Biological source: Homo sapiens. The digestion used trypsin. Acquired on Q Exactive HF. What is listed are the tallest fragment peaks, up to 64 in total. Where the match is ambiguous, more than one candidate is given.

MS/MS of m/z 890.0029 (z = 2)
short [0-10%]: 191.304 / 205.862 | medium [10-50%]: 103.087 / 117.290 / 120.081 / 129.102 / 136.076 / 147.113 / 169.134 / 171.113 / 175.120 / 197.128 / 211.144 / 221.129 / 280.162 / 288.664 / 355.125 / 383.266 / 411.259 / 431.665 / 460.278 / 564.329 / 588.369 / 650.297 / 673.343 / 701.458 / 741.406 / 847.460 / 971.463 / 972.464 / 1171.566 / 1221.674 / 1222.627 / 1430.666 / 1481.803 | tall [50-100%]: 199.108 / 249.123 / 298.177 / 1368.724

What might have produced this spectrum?
1. TPVLFDIYEIKEAIK, 0.99

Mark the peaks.
147.113 -> y1 | 460.278 -> y4 | 588.369 -> y5 | 701.458 -> y6 | 1221.674 -> y10 | 1368.724 -> y11 | 1481.803 -> y12 | 741.406 -> y12(2+) | 199.108 -> b2 | 298.177 -> b3 | 411.259 -> b4 | 673.343 -> b6 | 129.102 -> y1-H2O | 280.162 -> b3-H2O | 171.113 -> a2 | 383.266 -> a4 | 169.134 -> internal PV-CO | 197.128 -> internal PV | 120.081 -> imm. F | 136.076 -> imm. Y

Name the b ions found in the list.
b2, b3, b4 and b6.

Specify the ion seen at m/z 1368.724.
m/z 1368.724: y11, the last 11 residues (FDIYEIKEAIK), charge 1+.